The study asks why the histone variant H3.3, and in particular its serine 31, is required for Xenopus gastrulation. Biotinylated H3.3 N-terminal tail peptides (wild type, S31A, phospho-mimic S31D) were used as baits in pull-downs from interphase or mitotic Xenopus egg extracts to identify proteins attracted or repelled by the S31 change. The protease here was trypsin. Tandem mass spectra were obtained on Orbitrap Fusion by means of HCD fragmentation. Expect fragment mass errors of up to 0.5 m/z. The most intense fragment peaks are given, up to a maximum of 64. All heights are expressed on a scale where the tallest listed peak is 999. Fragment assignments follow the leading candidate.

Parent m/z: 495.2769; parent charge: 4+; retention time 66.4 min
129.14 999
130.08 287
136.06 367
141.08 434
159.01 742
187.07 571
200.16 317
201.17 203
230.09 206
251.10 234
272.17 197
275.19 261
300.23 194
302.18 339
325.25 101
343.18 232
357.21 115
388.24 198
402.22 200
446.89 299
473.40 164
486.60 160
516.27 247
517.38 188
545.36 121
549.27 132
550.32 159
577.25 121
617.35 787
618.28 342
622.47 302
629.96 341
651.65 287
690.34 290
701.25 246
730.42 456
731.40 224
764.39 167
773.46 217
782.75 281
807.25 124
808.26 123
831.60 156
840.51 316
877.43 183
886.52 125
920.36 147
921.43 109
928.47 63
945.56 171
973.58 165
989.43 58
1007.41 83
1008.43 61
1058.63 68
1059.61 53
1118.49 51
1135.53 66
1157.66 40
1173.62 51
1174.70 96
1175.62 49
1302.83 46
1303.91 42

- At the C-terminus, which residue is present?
  That is lysine (K).

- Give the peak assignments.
  y2 at 275.19, y3 at 388.24, y4 at 516.27, y5 at 617.35, y6 at 730.42, y8 at 945.56, y8^2 at 473.40, y9 at 1058.63, y10 at 1173.62, y11^2 at 651.65, y12^2 at 701.25, y13^2 at 782.75, y16^3 at 622.47, b3 at 300.23, b8 at 920.36, y1-H2O at 129.14, y8-NH3 at 928.47, y13-H2O^2 at 773.46, a3 at 272.17, imm. Y at 136.06, y5+i at 618.28, y6+i at 731.40, b8+i at 921.43, y9+i at 1059.61

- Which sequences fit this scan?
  {"IGEDYVKDLSQLTQLKK": "high, 99%"}